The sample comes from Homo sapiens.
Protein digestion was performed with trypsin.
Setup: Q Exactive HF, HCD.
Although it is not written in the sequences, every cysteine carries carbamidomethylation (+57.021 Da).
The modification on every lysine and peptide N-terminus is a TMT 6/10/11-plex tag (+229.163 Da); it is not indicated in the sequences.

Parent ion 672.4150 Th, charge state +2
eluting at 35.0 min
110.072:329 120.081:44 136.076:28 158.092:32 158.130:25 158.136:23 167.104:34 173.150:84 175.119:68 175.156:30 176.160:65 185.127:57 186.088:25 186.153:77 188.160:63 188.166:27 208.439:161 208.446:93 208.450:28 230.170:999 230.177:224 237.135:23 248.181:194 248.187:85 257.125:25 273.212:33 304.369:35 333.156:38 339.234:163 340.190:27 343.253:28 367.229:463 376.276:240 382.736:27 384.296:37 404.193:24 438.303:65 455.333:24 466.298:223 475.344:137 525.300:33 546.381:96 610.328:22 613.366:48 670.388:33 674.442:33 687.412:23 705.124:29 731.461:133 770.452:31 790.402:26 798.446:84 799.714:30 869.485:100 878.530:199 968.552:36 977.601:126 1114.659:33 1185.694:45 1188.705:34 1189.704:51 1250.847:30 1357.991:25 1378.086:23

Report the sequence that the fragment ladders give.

Converting the precursor at m/z 672.4150 (2+) to neutral mass gives 1342.815 Da.

The y series is read from the C-terminus and starts from water plus a proton (19.018):
y1 376.276: +357.258 = K(+229.16)
y2 475.344: +99.068 = V
y3 546.381: +71.037 = A
y4 674.442: +128.061 = Q
y5 731.461: +57.019 = G
y6 878.530: +147.069 = F
y7 977.601: +99.071 = V
From the final y ion to the whole peptide (MH+): 366.22 = H with the terminal +229.16

b fragments, read from the N-terminus, starting with one proton (1.007):
b1 367.229: +366.222 = H with the terminal +229.16
b2 466.298: +99.069 = V
b3 613.366: +147.068 = F
b4 670.388: +57.022 = G
b5 798.446: +128.058 = Q
b6 869.485: +71.039 = A
b7 968.552: +99.067 = V
Step from the last b ion to MH+ less water: 357.26 = K(+229.16)

HVFGQAVK matches; calculated mass 1342.813 Da.

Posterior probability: 99%
Labelled peaks: immonium H = 110.07 | immonium F = 120.08 | internal-GQ-CO = 158.09 | internal-GQ = 186.09 | whole tag = 230.17 | internal-GQA = 257.13 | internal-FGQ = 333.16 | a1 = 339.23 | b1 = 367.23 | y1 = 376.28 | internal-FGQA = 404.19 | a2 = 438.30 | b2 = 466.30 | y2 = 475.34 | y3 = 546.38 | b3 = 613.37 | b4 = 670.39 | y4 = 674.44 | y5 = 731.46 | a5 = 770.45 | b5 = 798.45 | b6 = 869.49 | y6 = 878.53 | b7 = 968.55 | y7 = 977.60